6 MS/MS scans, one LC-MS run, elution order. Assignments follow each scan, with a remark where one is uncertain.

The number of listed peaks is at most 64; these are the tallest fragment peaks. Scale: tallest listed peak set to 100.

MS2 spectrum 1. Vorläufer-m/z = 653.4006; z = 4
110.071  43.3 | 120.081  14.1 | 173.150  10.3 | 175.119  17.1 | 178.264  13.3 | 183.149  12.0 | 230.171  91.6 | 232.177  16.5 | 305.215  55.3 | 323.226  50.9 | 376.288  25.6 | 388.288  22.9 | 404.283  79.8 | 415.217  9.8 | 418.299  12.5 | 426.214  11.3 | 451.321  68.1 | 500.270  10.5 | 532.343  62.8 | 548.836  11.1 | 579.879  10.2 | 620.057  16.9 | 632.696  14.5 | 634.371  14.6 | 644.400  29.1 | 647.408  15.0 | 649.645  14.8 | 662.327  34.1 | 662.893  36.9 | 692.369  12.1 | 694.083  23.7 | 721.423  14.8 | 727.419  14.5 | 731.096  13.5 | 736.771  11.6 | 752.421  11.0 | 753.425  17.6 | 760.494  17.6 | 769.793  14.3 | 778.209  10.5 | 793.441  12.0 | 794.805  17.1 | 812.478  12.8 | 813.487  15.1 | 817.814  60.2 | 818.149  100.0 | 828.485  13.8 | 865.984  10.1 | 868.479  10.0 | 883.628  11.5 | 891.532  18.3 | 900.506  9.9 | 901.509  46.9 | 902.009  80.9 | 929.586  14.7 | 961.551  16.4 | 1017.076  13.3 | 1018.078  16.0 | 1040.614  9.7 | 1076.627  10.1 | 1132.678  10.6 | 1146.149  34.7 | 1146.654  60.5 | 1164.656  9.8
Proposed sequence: unassigned

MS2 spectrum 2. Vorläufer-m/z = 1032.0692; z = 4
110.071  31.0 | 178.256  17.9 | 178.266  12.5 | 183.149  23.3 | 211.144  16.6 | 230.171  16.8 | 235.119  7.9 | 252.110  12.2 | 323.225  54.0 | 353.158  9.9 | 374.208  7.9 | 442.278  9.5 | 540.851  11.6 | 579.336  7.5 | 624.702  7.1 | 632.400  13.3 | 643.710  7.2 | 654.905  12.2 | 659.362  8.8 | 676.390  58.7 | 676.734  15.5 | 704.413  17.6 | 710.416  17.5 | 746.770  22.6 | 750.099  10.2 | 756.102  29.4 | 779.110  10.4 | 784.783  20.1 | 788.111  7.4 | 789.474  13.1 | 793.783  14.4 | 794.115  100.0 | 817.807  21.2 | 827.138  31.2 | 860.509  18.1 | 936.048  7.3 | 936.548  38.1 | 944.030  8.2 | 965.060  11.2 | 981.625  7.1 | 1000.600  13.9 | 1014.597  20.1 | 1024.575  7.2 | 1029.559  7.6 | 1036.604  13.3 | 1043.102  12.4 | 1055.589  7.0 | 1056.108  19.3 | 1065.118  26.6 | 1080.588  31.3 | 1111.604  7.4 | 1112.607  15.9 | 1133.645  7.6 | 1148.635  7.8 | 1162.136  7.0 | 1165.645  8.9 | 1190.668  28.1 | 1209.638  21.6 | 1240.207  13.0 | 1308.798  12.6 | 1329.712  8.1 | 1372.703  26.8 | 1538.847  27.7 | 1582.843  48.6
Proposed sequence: none found

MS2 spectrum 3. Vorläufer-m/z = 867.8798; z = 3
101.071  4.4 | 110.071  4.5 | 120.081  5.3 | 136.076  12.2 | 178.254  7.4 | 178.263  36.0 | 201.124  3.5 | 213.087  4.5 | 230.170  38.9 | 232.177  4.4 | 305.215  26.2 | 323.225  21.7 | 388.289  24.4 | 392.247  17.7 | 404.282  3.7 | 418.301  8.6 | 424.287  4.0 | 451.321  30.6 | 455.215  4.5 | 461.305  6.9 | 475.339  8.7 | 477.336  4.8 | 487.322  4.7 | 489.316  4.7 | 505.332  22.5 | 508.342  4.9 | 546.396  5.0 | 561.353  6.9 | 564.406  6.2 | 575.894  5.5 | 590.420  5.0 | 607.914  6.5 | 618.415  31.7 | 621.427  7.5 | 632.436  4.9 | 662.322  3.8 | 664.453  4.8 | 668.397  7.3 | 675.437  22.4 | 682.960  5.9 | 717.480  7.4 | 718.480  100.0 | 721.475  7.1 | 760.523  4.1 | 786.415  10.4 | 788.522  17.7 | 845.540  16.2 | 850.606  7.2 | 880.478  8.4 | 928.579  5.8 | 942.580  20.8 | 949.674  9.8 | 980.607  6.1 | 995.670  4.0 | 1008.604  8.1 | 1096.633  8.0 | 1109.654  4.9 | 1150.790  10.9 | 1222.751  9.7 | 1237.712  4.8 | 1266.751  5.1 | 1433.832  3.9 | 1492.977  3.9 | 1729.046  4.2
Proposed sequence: unassigned

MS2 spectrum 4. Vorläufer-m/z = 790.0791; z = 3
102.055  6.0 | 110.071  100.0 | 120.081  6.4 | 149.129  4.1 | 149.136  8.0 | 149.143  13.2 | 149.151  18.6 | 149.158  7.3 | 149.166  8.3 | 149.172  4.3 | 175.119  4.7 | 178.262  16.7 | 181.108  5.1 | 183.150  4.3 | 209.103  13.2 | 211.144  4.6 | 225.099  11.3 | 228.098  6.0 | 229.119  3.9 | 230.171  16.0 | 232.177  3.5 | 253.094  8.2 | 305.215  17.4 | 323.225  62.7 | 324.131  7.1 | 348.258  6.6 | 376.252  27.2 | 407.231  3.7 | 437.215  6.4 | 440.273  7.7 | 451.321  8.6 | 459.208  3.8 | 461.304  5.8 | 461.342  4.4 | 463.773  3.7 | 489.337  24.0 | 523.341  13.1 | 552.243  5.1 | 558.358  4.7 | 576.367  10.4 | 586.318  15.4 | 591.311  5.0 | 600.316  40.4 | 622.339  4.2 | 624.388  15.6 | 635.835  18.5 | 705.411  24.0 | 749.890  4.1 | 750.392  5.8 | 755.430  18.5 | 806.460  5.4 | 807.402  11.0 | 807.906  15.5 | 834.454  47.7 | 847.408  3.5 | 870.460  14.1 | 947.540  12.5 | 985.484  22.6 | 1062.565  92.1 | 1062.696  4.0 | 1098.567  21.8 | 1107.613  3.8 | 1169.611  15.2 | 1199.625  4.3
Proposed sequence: unknown

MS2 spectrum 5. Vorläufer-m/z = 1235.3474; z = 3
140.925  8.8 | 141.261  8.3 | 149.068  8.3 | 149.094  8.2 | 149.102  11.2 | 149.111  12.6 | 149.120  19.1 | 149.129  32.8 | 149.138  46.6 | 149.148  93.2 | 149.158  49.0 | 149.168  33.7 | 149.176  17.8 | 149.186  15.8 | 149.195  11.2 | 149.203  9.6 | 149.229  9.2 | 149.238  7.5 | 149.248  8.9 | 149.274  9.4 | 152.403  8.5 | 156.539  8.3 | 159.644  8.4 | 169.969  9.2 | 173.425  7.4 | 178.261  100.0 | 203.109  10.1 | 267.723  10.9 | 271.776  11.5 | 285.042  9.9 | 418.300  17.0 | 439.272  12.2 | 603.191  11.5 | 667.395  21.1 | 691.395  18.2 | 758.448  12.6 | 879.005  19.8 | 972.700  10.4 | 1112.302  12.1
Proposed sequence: no confident match

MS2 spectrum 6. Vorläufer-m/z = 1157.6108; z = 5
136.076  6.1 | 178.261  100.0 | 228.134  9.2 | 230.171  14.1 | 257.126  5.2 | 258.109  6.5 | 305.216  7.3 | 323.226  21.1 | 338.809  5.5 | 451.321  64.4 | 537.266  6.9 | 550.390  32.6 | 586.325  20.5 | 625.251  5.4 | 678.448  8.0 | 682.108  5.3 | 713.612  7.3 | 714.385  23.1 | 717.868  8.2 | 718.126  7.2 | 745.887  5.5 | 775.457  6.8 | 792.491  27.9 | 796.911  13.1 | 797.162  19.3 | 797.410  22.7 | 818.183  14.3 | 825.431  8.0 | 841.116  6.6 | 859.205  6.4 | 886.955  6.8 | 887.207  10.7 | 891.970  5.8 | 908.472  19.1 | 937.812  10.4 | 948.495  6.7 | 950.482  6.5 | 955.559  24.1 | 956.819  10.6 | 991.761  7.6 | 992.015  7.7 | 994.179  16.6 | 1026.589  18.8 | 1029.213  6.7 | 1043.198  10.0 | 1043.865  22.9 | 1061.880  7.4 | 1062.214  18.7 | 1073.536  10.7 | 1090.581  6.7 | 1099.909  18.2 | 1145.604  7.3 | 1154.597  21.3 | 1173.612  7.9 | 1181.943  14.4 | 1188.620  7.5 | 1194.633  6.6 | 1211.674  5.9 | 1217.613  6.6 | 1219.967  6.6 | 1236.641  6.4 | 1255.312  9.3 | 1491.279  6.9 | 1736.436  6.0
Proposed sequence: unidentified

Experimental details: Species: Mus musculus. Conditions of this sample: material: heart. The digesting enzyme was trypsin. Acquisition details: instrument Orbitrap Fusion Lumos, fragmentation HCD.